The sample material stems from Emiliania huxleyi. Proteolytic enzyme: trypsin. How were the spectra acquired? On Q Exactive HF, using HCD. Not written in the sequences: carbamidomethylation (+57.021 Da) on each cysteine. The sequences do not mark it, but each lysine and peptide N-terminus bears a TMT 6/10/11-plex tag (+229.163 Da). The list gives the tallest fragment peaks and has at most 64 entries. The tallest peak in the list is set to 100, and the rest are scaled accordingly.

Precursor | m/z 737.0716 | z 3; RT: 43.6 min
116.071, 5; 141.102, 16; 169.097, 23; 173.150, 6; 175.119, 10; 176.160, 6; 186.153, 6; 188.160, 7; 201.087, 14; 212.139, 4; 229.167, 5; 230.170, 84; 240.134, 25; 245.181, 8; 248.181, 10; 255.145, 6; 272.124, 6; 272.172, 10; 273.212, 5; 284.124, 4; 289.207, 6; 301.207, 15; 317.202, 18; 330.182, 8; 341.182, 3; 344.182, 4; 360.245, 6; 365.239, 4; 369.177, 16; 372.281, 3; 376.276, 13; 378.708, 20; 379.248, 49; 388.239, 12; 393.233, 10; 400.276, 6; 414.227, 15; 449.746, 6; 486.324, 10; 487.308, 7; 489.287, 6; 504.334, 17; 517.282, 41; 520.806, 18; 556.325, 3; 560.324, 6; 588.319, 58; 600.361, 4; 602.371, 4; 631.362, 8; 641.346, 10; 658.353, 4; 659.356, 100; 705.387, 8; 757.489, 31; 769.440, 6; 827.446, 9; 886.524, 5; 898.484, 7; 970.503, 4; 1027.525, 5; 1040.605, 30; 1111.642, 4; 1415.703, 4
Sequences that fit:
#1 SAEAAPAAEAAPADGAKPR	99%
Modifications: only the fixed ones
Elemental formula: C89[13C]8H159N25[15N]2O31
Theoretical neutral mass: 2208.1904 Da
Mass error: +1.1 ppm
Bond coverage: 13 of 18
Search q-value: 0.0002
Fragment assignments: b5+ = 659.36; cleaved tag = 230.17; b4+ = 588.32; y5++ = 379.25; b3+ = 517.28; y5+ = 757.49; y8+ = 1040.61; internal AAP = 240.13; internal AP = 169.10; b1+ = 317.20; y8++ = 520.81; internal EAAP = 369.18; internal AP-CO = 141.10; internal AE = 201.09; b2+ = 388.24; b5-H2O+ = 641.35; y1+ = 175.12; y2+ = 272.17; internal GAK = 486.32; b7+ = 827.45; a5+ = 631.36; b8+ = 898.48; internal AEA = 272.12; a2+ = 360.25; internal PADGAK = 769.44; a3+ = 489.29; y2-NH3+ = 255.15; a4+ = 560.32; a1+ = 289.21; b9+ = 1027.53; y9+ = 1111.64; internal PAD = 284.12; y9++ = 556.33